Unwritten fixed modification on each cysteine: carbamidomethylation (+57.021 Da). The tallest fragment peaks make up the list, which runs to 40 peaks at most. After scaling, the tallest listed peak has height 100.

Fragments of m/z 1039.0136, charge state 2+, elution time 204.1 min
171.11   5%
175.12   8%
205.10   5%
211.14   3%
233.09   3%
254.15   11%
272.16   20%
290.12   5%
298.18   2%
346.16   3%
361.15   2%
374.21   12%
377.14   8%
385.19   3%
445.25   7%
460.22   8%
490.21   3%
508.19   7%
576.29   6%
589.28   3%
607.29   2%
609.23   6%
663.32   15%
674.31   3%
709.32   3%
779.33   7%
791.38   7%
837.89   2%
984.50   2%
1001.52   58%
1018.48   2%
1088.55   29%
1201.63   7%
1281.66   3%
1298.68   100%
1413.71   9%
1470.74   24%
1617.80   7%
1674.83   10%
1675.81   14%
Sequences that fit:
1) AVTMGFGDPLSPLQSMAAQR (99%)
PTMs: none; Elemental formula: C89H145N25O28S2; Theoretical neutral mass: 2076.0132 Da; Precursor mass error: -0.3 ppm; Explained intensity: 90%; Bond coverage: 16 of 19; Source protein: Poly(U)-binding-splicing factor PUF60 (PUF60, Q9UHX1); Species: Homo sapiens; Measured neutral mass: 2076.013 Da; Order taken from the database: A1-V2, P12-L13, A18-Q19
Ions assigned:
171.11   5% "b2"
175.12   8% "y1"
205.10   5% "internal GF"
211.14   3% "internal PL"
233.09   3% "internal TM"
254.15   11% "b3-H2O"
272.16   20% "b3"
290.12   5% "internal TMG"
298.18   2% "internal PLS"
346.16   3% "?"
361.15   2% "internal SMAA"
374.21   12% "y3"
377.14   8% "internal GFGD"
385.19   3% "b4-H2O"
445.25   7% "y4"
460.22   8% "b5"
490.21   3% "?"
508.19   7% "?"
576.29   6% "y5"
589.28   3% "b6-H2O"
607.29   2% "b6"
609.23   6% "?"
663.32   15% "y6"
674.31   3% "?"
709.32   3% "?"
779.33   7% "b8"
791.38   7% "y7"
837.89   2% "?"
984.50   2% "y9-NH3"
1001.52   58% "y9"
1018.48   2% "?"
1088.55   29% "y10"
1201.63   7% "y11"
1281.66   3% "y12-NH3"
1298.68   100% "y12"
1413.71   9% "y13"
1470.74   24% "y14"
1617.80   7% "y15"
1674.83   10% "y16"
1675.81   14% "?"

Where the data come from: The analysed material came from Homo sapiens. Sample conditions: strain: K562; treatment: none (nuclear proteome); extract: nuclear extract, FASP digest; method: label-free, UPS2 spike-in. Fragmentation used: HCD.